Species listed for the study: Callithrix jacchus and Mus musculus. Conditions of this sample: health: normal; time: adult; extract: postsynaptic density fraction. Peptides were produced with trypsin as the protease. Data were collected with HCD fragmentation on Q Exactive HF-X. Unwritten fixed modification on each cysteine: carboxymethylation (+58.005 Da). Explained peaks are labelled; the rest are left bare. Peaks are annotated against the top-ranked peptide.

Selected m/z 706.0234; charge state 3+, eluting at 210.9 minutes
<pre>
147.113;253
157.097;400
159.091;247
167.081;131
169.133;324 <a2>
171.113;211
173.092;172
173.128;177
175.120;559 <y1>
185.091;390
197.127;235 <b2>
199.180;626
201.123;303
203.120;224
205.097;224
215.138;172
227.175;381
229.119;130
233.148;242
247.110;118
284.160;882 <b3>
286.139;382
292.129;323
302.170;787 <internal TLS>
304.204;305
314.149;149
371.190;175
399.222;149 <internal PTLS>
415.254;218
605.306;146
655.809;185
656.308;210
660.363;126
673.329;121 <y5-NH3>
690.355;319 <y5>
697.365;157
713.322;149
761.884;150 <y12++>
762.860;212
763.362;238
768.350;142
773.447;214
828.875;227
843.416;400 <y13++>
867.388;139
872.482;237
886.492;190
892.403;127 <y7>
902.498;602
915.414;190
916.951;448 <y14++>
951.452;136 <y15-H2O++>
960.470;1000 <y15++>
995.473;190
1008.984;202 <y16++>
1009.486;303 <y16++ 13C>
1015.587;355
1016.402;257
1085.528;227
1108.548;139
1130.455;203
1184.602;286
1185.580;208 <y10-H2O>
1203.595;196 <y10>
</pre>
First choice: VPSFYYRPTLSDCQLLR - confident, 99%
Modified residues: only the fixed ones | Chemical formula: C96H146N24O28S | Calculated mass: 2115.0459 Da | Matched intensity: 37% | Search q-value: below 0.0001 | Organism: Callithrix jacchus | Measured neutral mass: 2115.048 Da | Order not fixed by the main ion series: Y6-R7, P8-L10, S11-D12, C13-L16